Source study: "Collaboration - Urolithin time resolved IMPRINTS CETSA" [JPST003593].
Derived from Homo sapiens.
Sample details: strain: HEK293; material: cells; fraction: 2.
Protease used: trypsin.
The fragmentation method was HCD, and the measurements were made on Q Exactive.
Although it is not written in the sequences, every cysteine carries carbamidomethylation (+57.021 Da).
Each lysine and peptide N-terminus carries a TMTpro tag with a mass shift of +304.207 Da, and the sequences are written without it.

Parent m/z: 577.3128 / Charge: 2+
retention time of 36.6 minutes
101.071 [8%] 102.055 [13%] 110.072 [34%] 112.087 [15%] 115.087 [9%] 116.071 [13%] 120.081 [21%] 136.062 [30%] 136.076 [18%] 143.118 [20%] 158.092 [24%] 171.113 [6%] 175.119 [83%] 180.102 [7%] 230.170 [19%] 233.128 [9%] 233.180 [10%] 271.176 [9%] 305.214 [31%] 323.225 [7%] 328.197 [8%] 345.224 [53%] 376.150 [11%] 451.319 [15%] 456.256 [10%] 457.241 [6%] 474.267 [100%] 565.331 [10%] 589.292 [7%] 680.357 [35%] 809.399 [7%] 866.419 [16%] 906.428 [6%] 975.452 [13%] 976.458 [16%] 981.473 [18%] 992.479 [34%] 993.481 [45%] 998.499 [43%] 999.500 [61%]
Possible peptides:
* PYDEGLR - 0.99
Elemental formula: C45[13C]7H81N11[15N]2O16; Explained intensity: 52%; Backbone bonds with an ion: 5 of 6; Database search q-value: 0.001; Order not fixed by the main ion series: P1-Y2
Peak labels:
E immonium 102.055
R-NH3 immonium 112.087
Y immonium 136.076
internal GL-CO 143.118
y1-NH3 158.092
internal GL 171.113
y1 175.119
y2-NH3 271.176
tag ion 305.214
y3-NH3 328.197
y3 345.224
y4-H2O 456.256
y4-NH3 457.241
y4 474.267
b2 565.331
y5 589.292
b3 680.357
b4 809.399
b5 866.419